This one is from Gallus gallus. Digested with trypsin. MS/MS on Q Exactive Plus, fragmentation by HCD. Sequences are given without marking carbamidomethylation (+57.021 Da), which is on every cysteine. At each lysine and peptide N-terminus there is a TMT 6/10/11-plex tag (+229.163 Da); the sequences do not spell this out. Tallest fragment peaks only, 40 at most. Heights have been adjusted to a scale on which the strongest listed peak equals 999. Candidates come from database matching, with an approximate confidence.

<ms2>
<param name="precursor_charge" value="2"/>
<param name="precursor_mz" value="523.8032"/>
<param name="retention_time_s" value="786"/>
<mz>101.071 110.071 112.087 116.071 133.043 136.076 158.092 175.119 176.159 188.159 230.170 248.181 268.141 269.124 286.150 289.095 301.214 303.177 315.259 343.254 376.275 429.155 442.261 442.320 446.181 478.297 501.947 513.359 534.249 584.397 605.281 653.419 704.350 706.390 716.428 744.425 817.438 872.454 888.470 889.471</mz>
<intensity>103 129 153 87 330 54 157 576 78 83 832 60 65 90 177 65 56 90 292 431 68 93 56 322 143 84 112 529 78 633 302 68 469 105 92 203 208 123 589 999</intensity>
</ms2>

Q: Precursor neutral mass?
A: 1045.592 Da, where the mass equals 2 times (m/z − 1.00728).

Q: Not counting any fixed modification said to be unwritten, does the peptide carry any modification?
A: No, nothing to report.

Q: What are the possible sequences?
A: LVAACQR
Certainty: 0.99

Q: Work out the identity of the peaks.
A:
230.170,whole tag
584.397,b4
175.119,y1
513.359,b3
704.350,y6
343.254,b1
133.043,imm. C(cam)
442.320,b2
605.281,y5
315.259,a1
744.425,b5
286.150,y2-NH3
158.092,y1-NH3
112.087,imm. R-NH3
446.181,y3-NH3
101.071,imm. Q
716.428,a5
303.177,y2
534.249,y4
289.095,int(CQ)

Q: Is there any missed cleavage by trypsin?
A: It has none.

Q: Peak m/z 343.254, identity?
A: mz=343.254; ion=b1; description=the first residue (L), charge 1+